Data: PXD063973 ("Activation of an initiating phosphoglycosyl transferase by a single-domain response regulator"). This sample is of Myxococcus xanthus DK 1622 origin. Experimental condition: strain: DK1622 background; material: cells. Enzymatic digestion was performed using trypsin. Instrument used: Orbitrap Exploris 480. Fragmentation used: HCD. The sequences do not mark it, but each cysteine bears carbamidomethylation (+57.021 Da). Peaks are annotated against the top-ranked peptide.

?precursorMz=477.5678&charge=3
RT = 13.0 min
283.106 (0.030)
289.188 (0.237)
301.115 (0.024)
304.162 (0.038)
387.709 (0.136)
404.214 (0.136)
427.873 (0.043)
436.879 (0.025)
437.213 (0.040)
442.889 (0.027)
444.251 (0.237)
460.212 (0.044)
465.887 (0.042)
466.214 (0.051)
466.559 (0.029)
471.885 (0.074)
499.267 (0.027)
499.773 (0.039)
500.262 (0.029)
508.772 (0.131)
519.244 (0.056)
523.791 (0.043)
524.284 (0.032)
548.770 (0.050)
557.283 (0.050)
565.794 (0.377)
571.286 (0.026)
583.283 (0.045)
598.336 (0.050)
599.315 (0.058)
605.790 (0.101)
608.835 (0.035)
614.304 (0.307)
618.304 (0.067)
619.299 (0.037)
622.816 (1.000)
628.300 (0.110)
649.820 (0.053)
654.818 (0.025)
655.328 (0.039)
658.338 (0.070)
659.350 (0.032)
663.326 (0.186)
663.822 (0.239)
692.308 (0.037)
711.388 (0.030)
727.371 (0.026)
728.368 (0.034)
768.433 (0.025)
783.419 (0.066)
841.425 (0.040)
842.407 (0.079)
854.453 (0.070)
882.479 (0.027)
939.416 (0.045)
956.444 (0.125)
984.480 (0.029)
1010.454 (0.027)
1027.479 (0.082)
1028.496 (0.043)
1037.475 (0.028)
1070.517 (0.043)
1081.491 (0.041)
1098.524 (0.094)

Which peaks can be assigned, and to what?
mz,ion
283.106,b3-H2O
289.188,y3
301.115,b3
387.709,y7 2+
404.214,y4
444.251,y8 2+
499.773,y9-H2O 2+
500.262,y9-NH3 2+
508.772,y9 2+
519.244,y5
557.283,y10-NH3 2+
565.794,y10 2+
614.304,y11-NH3 2+
618.304,y6
622.816,y11 2+
649.820,y12-NH3 2+
658.338,y12 2+
1010.454,b9-NH3
1027.479,b9

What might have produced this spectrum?
DANNELRVDDAAK (prob. 99%)

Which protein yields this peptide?
Restriction/modification enzyme (MXAN_1808, Q1DBB9), residues 433 to 445.

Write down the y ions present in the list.
y3, y4, y5, y6, y7, y8, y9, y10, y11 and y12.